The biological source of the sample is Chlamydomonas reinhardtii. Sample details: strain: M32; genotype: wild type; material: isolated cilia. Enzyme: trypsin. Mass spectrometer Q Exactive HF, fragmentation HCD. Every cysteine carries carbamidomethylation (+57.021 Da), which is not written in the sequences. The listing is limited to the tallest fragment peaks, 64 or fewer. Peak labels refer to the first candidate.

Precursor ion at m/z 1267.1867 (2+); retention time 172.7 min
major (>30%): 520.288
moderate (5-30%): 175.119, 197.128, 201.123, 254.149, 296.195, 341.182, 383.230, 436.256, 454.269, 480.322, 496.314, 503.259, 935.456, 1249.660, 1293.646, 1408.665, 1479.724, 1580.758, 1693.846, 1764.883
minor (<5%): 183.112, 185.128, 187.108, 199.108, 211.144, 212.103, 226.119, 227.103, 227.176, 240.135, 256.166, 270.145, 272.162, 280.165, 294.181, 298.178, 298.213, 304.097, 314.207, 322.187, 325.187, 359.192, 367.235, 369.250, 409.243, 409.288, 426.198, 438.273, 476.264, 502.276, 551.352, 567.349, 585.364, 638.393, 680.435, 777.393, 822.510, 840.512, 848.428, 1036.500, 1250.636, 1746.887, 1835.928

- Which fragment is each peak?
  y1	175.119
y2	322.187
y4	520.288
y7	777.393
y8	848.428
y9	935.456
y10	1036.500
y13	1293.646
y14	1408.665
y15	1479.724
y16	1580.758
y17	1693.846
y18	1764.883
y19	1835.928
b3	272.162
b4	359.192
b6	585.364
b9	840.512
y4-H2O	502.276
y4-NH3	503.259
y18-H2O	1746.887
b3-H2O	254.149
b4-H2O	341.182
b5-H2O	454.269
b6-H2O	567.349
b7-H2O	680.435
b9-H2O	822.510
int. SL-H2O	183.112
int. LA	185.128
int. PT	199.108
int. SL	201.123
int. IL	227.176
int. LAA	256.166
int. LSI-H2O	296.195
int. LLA	298.213
int. LSI	314.207
int. LLAA	369.250

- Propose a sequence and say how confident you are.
  ASLSILLAALTADGSLTSAAADPTFR 99%

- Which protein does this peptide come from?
  FAS1 domain-containing protein (CHLRE_12g492600v5, A8JDR9), residues 332 to 357.

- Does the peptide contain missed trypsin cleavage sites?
  None present.

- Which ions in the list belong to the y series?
  y1, y2, y4, y7, y8, y9, y10, y13, y14, y15, y16, y17, y18 and y19.